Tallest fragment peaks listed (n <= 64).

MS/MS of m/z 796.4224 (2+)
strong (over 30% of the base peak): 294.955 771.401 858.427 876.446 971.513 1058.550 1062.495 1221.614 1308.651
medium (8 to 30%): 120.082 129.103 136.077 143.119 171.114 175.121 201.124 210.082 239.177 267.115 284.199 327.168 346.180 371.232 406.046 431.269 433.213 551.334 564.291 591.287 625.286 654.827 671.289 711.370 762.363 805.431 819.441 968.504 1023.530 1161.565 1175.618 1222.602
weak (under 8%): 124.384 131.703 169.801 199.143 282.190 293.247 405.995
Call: GILSYSLSPSQHFR
P(correct): 99%
Modified residues: none
Molecular formula: C72H110N20O21
Error: +9.3 ppm
Matched intensity: 55%
Backbone bonds with an ion: 8 of 13
Protein: Protocadherin alpha-C1 (PCDHAC1, Q9H158)
Taxon: Homo sapiens
Peak labels: 120.082: Imm-F, 136.077: Imm-Y, 143.119: a2, 171.114: b2, 175.121: y1, 201.124: int(LS), 284.199: b3, 371.232: b4, 654.827: y11(2+), 711.370: y12(2+), 771.401: y6, 858.427: y7, 971.513: y8, 1058.550: y9, 1221.614: y10, 1308.651: y11

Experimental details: Sample species: Homo sapiens. Fragmented by HCD.